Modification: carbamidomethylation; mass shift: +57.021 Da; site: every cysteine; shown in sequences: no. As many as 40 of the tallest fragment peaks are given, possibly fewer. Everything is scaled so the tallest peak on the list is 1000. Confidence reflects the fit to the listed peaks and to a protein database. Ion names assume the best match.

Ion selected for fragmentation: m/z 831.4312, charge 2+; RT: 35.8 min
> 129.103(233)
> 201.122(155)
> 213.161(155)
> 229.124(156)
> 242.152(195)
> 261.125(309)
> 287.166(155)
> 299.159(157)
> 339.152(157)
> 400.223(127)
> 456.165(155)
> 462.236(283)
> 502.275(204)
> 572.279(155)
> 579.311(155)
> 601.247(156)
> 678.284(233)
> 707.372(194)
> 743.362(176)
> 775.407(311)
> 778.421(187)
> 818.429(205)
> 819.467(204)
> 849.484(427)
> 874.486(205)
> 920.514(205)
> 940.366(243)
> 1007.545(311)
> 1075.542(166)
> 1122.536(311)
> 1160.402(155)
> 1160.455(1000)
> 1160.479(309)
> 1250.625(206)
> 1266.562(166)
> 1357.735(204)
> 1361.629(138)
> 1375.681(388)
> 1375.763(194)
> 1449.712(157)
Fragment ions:
b2	213.16
y5	707.37
y6	778.42
y9	1007.55
y10	1122.54
y11	1250.63
y12-NH3	1361.63
y13	1449.71
Potential peptides:
1) VLAQQDSAAAQQYIR - 90%
Mods: none; Calculated monoisotopic mass: 1660.8533 Da; Precursor mass error: -3.3 ppm; Matched intensity: 18%; Protein: TBC1 domain family, member 19 (Tbc1d19, Q8VDV7); Order not fixed by the main ion series: V1-L2, A3-Q4, S7-A9, Q11-R15

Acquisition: Taxonomy: Mus musculus. Testis lysates immunoprecipitated with anti-GFP mAb magnetic beads; SDS elution, TCA precipitation, reduction/alkylation, trypsin digestion; nanoLC C18 90 min gradient on TripleTOF 5600, IDA mode. Sample conditions: material: testis; genotype: PRSS37-EGFP knock-in heterozygous; extract: anti-GFP immunoprecipitation. Protease used: trypsin. Spectra were acquired on TripleTOF 5600.